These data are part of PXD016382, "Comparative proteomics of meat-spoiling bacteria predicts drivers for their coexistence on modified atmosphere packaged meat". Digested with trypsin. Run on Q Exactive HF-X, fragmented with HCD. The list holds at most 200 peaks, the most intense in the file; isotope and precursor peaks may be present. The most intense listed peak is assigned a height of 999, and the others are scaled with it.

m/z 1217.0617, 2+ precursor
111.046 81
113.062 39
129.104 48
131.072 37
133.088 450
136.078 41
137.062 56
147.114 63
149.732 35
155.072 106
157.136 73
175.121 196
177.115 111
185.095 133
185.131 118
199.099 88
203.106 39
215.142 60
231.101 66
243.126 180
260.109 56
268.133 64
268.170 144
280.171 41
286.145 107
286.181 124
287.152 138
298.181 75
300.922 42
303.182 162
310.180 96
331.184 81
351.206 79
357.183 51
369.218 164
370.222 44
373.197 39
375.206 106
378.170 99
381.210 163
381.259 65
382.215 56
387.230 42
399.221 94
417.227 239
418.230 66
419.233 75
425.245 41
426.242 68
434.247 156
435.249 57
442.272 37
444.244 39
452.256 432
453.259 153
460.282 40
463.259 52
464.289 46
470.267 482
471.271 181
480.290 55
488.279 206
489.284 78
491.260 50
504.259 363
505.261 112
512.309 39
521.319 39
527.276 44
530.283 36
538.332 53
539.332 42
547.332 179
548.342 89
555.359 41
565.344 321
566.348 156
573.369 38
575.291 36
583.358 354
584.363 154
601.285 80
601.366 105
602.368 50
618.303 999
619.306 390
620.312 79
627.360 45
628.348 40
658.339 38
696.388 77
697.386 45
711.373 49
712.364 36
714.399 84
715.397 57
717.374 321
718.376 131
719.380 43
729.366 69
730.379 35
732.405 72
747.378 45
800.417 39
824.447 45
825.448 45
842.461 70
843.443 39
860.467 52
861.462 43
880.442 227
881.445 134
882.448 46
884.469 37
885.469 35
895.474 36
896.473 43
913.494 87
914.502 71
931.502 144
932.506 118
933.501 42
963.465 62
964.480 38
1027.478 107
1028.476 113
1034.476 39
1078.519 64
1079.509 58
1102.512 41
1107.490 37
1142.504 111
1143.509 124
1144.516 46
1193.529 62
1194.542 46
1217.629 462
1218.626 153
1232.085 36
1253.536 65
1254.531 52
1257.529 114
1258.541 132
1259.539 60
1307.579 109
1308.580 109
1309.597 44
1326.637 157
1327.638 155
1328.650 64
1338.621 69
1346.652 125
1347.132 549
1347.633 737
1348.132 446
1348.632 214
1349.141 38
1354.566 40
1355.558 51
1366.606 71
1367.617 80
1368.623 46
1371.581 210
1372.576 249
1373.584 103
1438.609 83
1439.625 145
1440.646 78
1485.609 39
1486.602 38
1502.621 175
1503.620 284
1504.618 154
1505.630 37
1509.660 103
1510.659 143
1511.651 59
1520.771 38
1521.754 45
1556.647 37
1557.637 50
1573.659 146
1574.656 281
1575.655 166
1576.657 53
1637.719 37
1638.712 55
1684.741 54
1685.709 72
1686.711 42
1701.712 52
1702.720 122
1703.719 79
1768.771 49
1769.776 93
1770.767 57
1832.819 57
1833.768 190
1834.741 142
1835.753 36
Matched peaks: 175.121 (y1 +R), 303.182 (y2 +Q), 417.227 (y3 +N), 504.259 (y4 +S), 618.303 (y5 +N), 717.374 (y6 +V), 880.442 (y7 +Y), 1027.478 (y8 +M[Oxidation]), 1142.504 (y9 +D), 1257.529 (y10 +D), 1371.581 (y11 +N), 1502.621 (y12 +M), 1573.659 (y13 +A), 1701.712 (y14 +Q), 185.131 (b2 +AL), 286.181 (b3 +T), 387.230 (b4 +T), 488.279 (b5 +T), 601.366 (b6 +I), 732.405 (b7 +M), 860.467 (b8 +Q), 931.502 (b9 +A), 1193.529 (y10-CH4SO), 1307.579 (y11-CH4SO), 1509.660 (y13-CH4SO), 1637.719 (y14-CH4SO), 1768.771 (y15-CH4SO), 268.170 (b3-H2O), 369.218 (b4-H2O), 470.267 (b5-H2O), 583.358 (b6-H2O), 714.399 (b7-H2O), 842.461 (b8-H2O), 843.443 (b8-NH3), 913.494 (b9-H2O), 157.136 (a2), 460.282 (a5), 573.369 (a6), 373.197 (internal-IMQ), 136.078 (immonium Y), 370.222 (b4-H2O isotope), 418.230 (y3 isotope), 471.271 (b5-H2O isotope), 489.284 (b5 isotope), 505.261 (y4 isotope), 584.363 (b6-H2O isotope), 602.368 (b6 isotope), 619.306 (y5 isotope), 620.312 (y5 2nd isotope), 715.397 (b7-H2O isotope), 718.376 (y6 isotope), 719.380 (y6 2nd isotope), 881.445 (y7 isotope), 882.448 (y7 2nd isotope), 914.502 (b9-H2O isotope), 932.506 (b9 isotope), 933.501 (b9 2nd isotope), 1028.476 (y8 isotope), 1143.509 (y9 isotope), 1144.516 (y9 2nd isotope), 1194.542 (y10-CH4SO isotope), 1258.541 (y10 isotope), 1259.539 (y10 2nd isotope), 1308.580 (y11-CH4SO isotope), 1372.576 (y11 isotope), 1373.584 (y11 2nd isotope), 1503.620 (y12 isotope), 1504.618 (y12 2nd isotope), 1505.630 (y12 3rd isotope), 1510.659 (y13-CH4SO isotope), 1511.651 (y13-CH4SO 2nd isotope), 1638.712 (y14-CH4SO isotope), 1769.776 (y15-CH4SO isotope), 1770.767 (y15-CH4SO 2nd isotope)
Candidates, best first:
1) ALTTTIMQAMNDDM[Oxidation]YVNSNQR (prob. 99%)
Elemental formula: C98H161N29O37S3
Theoretical neutral mass: 2432.0770 Da
Error: +13.1 ppm
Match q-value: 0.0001
Observed mass: 2432.109 Da
Order taken from the database: A1-L2